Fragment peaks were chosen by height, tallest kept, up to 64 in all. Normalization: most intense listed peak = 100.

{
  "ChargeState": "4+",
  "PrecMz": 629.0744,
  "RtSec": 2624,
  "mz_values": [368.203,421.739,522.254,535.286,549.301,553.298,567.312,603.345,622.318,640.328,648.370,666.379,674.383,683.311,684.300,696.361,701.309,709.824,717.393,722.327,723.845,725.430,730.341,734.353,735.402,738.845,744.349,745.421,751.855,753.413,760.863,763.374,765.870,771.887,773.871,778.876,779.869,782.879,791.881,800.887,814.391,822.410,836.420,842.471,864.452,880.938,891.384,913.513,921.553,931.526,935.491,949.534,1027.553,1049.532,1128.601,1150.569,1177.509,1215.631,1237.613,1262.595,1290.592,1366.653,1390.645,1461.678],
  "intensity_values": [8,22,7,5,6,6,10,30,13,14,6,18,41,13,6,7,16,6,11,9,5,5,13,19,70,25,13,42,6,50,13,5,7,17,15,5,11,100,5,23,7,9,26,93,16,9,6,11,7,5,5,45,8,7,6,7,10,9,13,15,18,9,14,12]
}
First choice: LPPTASVSPVPTESTNAPAAGSAIQK plus a sodium ion in place of a proton (+21.982 Da), site not determined 90%
Protein match: Nucleic acid binding protein (LOC102601596, M1CKN2) | Protein positions: 81-106 | Protein's organism: Solanum tuberosum
Fragment matches:
603.345: y6
674.383: y7
745.421: y8
842.471: y9
421.739: y9^2
913.513: y10
1027.553: y11
1128.601: y12
1215.631: y13
1366.653: y14
734.353: y15^2
782.879: y16^2
880.938: y18^2
567.312: b6
666.379: b7
753.413: b8
949.534: b10
773.871: y16-H2O^2
549.301: b6-H2O
648.370: b7-H2O
735.402: b8-H2O
931.526: b10-H2O
553.298: int PPTASV

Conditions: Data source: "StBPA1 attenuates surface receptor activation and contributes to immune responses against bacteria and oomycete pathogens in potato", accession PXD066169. The biological material was derived from Solanum tuberosum. Sample conditions: material: recombinant protein (GST-StBPA) in vitro kinase reaction; treatment: MBP-StBAK1 kinase domain. The peptides result from digestion with trypsin. Analysis was carried out on Q Exactive.